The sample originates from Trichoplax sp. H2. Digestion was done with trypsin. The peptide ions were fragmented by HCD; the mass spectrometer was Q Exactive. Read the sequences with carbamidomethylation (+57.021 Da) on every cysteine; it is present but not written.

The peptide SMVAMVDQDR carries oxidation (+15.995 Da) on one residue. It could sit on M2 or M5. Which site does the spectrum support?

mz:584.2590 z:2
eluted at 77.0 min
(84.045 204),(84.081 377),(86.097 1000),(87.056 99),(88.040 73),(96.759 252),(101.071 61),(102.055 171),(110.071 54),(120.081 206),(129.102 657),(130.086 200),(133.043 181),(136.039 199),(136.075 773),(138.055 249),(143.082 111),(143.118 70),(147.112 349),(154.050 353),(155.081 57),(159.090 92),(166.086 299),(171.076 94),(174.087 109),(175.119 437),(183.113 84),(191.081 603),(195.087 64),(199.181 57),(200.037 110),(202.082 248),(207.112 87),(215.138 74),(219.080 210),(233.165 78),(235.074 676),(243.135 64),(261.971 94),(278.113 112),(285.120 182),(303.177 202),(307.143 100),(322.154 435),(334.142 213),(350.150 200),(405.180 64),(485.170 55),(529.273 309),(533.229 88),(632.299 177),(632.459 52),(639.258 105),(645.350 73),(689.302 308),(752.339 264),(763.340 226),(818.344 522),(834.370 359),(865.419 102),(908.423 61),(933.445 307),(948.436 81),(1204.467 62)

The modification lies on M2, hence SM[Oxidation]VAMVDQDR. The fragment evidence, b2 at 235.074, y7 at 834.370 and y8 at 933.445, agrees with M2 but not with M5.

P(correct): 0.99
Assignments:
| m/z | ion |
|---|---|
| 175.12 | y1 +R |
| 533.23 | y4 +DQD |
| 632.30 | y5 +V |
| 763.34 | y6 +M |
| 834.37 | y7 +A |
| 933.45 | y8 +V |
| 235.07 | b2 +SM[Oxidation] |
| 334.14 | b3 +V |
| 405.18 | b4 +A |
| 171.08 | b2-64 |
| 84.05 | imm. Q-17 |
| 88.04 | imm. D |
| 101.07 | imm. Q |